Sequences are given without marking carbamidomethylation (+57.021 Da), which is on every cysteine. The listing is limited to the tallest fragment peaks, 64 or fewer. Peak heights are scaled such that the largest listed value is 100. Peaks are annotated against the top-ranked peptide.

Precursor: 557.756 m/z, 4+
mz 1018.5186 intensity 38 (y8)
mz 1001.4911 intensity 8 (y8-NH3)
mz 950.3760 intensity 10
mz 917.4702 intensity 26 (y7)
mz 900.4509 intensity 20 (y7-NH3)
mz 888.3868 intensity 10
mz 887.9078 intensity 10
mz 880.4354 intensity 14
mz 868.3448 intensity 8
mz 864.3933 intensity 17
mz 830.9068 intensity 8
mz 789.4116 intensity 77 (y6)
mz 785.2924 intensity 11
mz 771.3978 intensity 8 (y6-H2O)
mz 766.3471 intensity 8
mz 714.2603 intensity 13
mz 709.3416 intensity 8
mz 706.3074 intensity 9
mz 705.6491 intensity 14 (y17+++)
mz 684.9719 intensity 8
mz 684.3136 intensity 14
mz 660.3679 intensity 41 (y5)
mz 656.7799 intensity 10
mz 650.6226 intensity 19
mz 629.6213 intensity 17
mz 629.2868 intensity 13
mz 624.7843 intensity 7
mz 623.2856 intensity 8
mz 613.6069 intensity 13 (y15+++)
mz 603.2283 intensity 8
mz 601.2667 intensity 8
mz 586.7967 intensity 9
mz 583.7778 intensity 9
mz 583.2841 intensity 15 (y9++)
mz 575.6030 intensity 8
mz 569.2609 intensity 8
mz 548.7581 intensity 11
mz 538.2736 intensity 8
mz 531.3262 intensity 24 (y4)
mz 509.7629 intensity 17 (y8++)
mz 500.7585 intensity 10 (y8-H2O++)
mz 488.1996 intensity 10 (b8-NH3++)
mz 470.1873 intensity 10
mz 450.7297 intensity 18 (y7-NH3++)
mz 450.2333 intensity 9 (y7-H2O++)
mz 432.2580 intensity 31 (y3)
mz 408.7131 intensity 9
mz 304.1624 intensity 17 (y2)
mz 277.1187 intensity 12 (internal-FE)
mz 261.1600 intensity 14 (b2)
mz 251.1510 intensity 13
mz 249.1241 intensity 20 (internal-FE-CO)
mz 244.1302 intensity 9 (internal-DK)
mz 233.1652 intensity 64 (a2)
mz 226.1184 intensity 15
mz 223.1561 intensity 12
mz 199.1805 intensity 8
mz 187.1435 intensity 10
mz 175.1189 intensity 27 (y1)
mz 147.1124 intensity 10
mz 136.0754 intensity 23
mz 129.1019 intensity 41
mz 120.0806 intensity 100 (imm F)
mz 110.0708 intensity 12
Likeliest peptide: LFEDKDEDAM(+15.99)TQEEVKER (99%)
Modifications: oxidation on M10; Molecular formula: C92H146N24O38S; Calculated monoisotopic mass: 2226.9951 Da; Explained intensity: 59%; Source protein: U2 small nuclear ribonucleoprotein family protein, putative (TGME49_205010, S8F8W2); Protein positions: 559-576; Species: Toxoplasma gondii; Measured neutral mass: 2226.995 Da; Residues the ladder does not order: D4-A9

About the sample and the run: The specimen is from Toxoplasma gondii ME49. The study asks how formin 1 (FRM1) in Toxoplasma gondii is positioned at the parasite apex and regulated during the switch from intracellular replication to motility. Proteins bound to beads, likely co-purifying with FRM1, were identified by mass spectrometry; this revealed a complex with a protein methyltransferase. Sample conditions: strain: ME49; extract: in-gel tryptic digest. Digestion: trypsin. These spectra were measured on Orbitrap Eclipse.